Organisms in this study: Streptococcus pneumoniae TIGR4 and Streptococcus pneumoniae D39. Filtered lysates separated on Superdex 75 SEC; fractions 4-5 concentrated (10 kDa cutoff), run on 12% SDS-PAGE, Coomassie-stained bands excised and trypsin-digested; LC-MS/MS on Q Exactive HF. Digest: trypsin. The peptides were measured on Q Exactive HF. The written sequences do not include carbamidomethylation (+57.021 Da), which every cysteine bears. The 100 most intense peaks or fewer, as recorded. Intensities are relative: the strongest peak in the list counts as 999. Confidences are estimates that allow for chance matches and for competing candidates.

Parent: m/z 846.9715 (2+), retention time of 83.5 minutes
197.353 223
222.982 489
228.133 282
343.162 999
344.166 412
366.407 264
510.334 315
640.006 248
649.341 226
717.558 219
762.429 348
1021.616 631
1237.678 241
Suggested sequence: INDLTDPVMLAHLLK (confidence 0.90)
Modified residues: none; Chemical formula: C76H129N19O22S; Mass error: +0.2 ppm; Matched intensity: 63%; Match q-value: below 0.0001; Taxon: Streptococcus pneumoniae; Precursor neutral mass: 1691.928 Da
Fragment matches:
| m/z | ion |
|---|---|
| 343.162 | b3+ |
| 1021.616 | y9+ |
| 344.166 | b3+ iso1 |
| 510.334 | y4+ |
| 228.133 | b2+ |
| 1237.678 | y11+ |
| 649.341 | internal PVMLAH |